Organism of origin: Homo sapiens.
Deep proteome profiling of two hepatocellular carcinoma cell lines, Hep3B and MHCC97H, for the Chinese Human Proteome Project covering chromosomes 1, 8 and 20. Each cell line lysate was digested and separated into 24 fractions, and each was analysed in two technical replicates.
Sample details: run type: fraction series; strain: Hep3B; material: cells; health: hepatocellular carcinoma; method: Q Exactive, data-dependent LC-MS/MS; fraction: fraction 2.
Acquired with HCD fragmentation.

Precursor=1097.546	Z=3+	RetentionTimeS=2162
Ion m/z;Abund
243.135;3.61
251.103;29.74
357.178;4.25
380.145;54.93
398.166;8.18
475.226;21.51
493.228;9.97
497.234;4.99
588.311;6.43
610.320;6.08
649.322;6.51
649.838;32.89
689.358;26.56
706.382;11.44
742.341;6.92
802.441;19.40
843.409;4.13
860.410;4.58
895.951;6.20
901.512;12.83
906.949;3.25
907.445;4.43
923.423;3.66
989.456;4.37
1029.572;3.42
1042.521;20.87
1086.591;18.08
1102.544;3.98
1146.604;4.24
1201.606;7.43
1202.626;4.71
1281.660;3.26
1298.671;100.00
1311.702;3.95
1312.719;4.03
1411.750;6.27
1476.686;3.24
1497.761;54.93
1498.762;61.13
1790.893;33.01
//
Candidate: QEMVRAAASSSPERSYELPDGQVITIGNER (prob. 90%)
Modified residues: none | Calculated monoisotopic mass: 3289.5997 Da | Share of listed intensity explained: 66% | Bond coverage: 10 of 29 | Protein match: Beta-actin-like protein 2 (ACTBL2, Q562R1) | Precursor neutral mass: 3289.616 Da | Order not shown by the fragments: Q1-R14, S15-E17, P19-D20, G27-R30
Assignments:
mz,ion
475.226,y4
588.311,y5
689.358,y6
802.441,y7
901.512,y8
1029.572,y9
1086.591,y10
1298.671,y12
649.838,y12^2
1411.750,y13
706.382,y13^2
1790.893,y16
895.951,y16^2
243.135,internal EL
251.103,internal SY
380.145,internal SYE
398.166,internal PDGQ
493.228,internal SYEL
497.234,internal PDGQV
610.320,internal PDGQVI